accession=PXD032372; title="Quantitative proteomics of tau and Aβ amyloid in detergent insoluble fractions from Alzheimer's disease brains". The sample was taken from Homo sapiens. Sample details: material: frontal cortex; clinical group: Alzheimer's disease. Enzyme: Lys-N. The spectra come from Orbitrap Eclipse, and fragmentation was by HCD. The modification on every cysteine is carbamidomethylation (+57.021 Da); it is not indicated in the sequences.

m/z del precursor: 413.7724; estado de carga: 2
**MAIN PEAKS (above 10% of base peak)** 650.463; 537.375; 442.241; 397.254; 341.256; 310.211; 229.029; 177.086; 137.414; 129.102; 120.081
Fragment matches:
y2+: 177.086
b3+: 341.256
b5+: 537.375
b6+: 650.463
LVP internal: 310.211
ID: KLVPVLSA
Confidence: strong, 90%
Other possibilities: n/a
Modifications: none; Calculated mass: 825.5324 Da; Precursor mass error: -2.6 ppm; Cleavages seen: 3 of 7; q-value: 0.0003; From protein: Transaldolase (TALDO1, P37837); Residues: 269-276; Organism: Homo sapiens; Neutral mass: 825.530 Da; Residues the ladder does not order: K1-V3, P4-V5, S7-A8